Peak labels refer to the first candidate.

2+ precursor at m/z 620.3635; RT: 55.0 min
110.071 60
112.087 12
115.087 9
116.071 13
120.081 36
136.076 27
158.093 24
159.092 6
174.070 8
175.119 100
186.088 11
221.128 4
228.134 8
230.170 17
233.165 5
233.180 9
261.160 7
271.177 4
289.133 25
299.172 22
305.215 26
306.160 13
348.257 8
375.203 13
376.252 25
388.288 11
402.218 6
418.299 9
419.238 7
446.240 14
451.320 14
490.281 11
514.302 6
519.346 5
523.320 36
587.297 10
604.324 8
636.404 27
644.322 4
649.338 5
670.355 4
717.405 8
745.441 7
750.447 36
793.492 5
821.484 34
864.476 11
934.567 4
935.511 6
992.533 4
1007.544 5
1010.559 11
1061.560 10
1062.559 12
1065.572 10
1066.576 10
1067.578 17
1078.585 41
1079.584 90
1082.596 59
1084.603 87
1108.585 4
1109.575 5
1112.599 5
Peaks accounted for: 175.12 (y1 +R), 306.16 (y2 +M), 490.28 (y4 +AI), 604.32 (y5 +N), 717.41 (y6 +L), 864.48 (y7 +F), 376.25 (b1 +[+304.2071]-A), 523.32 (b2 +F), 636.40 (b3 +L), 750.45 (b4 +N), 821.48 (b5 +A), 934.57 (b6 +I), 158.09 (y1-NH3), 289.13 (y2-NH3), 402.22 (y3-NH3), 587.30 (y5-NH3), 348.26 (a1), 793.49 (a5), 299.17 (int LNA), 375.20 (int FLN), 446.24 (int FLNA), 112.09 (imm. R-NH3), 120.08 (imm. F), 305.22 (whole tag)
Likeliest peptide: [+304.2071]-AFLNAIMR
P(correct): 99%
Theoretical neutral mass: 1238.7130 Da | Share of listed intensity explained: 45% | Cleavages seen: 7 of 7 | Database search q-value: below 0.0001 | Order not shown by the fragments: none

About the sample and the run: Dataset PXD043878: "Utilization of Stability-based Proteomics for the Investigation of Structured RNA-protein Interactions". Sample from Homo sapiens. Recorded for this sample: strain: LNCaP; material: nuclear lysate. Proteins were proteolysed with trypsin. The instrument was Orbitrap Exploris 480, and the fragmentation method was HCD.